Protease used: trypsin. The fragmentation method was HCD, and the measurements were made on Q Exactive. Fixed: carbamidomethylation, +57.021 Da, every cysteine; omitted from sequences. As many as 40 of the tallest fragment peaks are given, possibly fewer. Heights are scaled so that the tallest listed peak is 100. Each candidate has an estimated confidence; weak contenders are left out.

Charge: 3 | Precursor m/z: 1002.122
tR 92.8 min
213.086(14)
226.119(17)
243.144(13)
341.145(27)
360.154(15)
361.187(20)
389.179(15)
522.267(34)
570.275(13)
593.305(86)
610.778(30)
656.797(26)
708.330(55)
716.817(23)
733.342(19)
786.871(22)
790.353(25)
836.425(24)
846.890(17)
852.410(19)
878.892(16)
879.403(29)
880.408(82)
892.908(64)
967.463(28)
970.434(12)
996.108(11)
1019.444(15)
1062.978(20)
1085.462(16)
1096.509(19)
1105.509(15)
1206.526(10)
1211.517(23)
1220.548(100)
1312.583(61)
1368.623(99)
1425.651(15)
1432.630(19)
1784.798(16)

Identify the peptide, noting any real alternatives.
FREHYFPQDPDFITDEMKDAPSYR
Chance of being right: 0.99

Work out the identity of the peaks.
internal DP at 213.086; internal PQ at 226.119; internal PQD at 341.145; internal PDF at 360.154; y4 at 522.267; b4 at 570.275; y5 at 593.305; b9^2+ at 610.778; y11^2+ at 656.797; y6 at 708.330; b11^2+ at 716.817; b5 at 733.342; y13^2+ at 786.871; b12^2+ at 790.353; y7 at 836.425; b13^2+ at 846.890; a6 at 852.410; b6 at 880.408; y15^2+ at 892.908; y8 at 967.463; precursor-H2O^3+ at 996.108; b16^2+ at 1019.444; y18^2+ at 1062.978; y9 at 1096.509; b8 at 1105.509; b19^2+ at 1206.526; b9 at 1220.548; y11 at 1312.583; y12 at 1425.651; b11 at 1432.630; y15 at 1784.798

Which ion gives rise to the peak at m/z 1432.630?
m/z 1432.630 is due to b11, that is, the first 11 residues (FREHYFPQDPD), charge 1+.